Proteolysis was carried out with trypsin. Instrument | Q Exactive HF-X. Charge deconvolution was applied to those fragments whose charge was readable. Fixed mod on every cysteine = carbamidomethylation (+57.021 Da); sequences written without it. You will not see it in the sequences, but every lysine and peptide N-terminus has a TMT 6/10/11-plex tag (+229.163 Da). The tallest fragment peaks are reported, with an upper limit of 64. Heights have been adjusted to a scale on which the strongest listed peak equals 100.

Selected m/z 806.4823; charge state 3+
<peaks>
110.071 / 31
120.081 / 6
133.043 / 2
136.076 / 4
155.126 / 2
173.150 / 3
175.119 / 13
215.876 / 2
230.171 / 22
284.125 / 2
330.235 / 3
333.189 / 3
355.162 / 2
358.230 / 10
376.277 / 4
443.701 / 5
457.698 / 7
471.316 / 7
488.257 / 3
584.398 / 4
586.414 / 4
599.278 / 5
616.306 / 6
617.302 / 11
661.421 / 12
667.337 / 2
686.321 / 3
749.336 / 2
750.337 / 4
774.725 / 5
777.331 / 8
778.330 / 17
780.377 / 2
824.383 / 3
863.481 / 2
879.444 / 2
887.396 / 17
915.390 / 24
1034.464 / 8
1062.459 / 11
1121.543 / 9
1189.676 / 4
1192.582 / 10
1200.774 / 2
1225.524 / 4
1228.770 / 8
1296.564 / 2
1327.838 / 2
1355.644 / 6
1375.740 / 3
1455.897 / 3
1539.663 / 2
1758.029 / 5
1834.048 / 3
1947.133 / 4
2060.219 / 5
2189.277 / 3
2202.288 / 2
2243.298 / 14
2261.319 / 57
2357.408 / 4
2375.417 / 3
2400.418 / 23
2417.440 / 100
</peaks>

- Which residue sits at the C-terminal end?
  Residue: arginine (R).

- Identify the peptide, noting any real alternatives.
  QILTKGEVQVSDKER (prob. 99%)

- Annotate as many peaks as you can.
  175.119 -> y1+, 230.171 -> cleaved tag, 330.235 -> a1+, 358.230 -> b1+, 471.316 -> b2+, 584.398 -> b3+, 661.421 -> y3+, 863.481 -> y5+, 1189.676 -> y8+, 1200.774 -> a7+, 1228.770 -> b7+, 1327.838 -> b8+, 1375.740 -> y10+, 1455.897 -> b9+, 1834.048 -> y12+, 1947.133 -> y13+, 2060.219 -> y14+, 2417.440 -> p+

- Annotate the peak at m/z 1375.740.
  The signal at m/z 1375.740 is annotated y10+: the last 10 residues (GEVQVSDKER), charge 1+.

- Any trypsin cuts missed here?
  Yes: after K5 and K13 (2 in all).